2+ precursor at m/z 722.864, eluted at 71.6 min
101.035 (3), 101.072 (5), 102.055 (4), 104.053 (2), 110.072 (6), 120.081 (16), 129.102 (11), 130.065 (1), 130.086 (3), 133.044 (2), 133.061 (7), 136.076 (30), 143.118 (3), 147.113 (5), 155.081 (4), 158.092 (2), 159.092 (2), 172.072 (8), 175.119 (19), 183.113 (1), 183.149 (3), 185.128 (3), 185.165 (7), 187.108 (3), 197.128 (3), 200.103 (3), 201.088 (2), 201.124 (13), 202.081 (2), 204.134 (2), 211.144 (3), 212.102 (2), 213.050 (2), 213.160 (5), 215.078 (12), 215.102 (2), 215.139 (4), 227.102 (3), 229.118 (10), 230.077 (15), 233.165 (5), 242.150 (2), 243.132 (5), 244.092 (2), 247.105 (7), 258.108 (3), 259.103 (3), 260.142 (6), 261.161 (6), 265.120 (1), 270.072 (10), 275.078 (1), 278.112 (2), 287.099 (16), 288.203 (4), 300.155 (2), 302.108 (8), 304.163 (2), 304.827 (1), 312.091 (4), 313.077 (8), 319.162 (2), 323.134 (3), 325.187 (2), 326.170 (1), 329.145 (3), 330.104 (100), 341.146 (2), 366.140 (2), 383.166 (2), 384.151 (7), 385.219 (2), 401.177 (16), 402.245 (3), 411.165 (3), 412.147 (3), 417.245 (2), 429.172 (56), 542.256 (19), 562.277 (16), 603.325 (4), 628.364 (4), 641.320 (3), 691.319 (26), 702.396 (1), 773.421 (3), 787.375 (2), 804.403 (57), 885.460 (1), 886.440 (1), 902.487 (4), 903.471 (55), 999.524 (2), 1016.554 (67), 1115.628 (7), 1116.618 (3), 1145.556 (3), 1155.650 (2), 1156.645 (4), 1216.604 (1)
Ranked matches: {"[+43.0058]-GNDVLVIEC[+57.0215]NLR": "almost certain"}
Elemental formula: C59H101N19O21S | Monoisotopic mass: 1443.7140 Da | Cleavages seen: 11 of 11 | Protein's organism: Homo sapiens | Measured neutral mass: 1443.713 Da
Annotated peaks: 101.04 = b1+, 102.06 = immonium E, 133.04 = immonium C(cam), 158.09 = y1-NH3+, 175.12 = y1+, 185.17 = internal-VL-CO, 187.11 = internal-DV-CO, 202.08 = internal-ND-CO, 213.16 = internal-VL, 215.08 = b2+, 215.10 = internal-DV, 215.14 = internal-IE-CO, 230.08 = internal-ND, 243.13 = internal-IE, 275.08 = internal-C[+57.0215]N, 288.20 = y2+, 302.11 = a3+, 312.09 = b3-H2O+, 313.08 = b3-NH3+, 329.15 = internal-NDV, 330.10 = b3+, 385.22 = y3-NH3+, 401.18 = a4+, 402.25 = y3+, 411.17 = b4-H2O+, 412.15 = b4-NH3+, 429.17 = b4+, 542.26 = b5+, 562.28 = y4+, 641.32 = b6+, 691.32 = y5+, 787.38 = y6-NH3+, 804.40 = y6+, 885.46 = y7-H2O+, 886.44 = y7-NH3+, 903.47 = y7+, 999.52 = y8-NH3+, 1016.55 = y8+, 1115.63 = y9+

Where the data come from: The sample originates from Homo sapiens. Recorded for this sample: material: liver tissue; method: LC-MS/MS, Q Exactive HF. The proteins underwent trypsin digestion. The peptide ions were fragmented by HCD.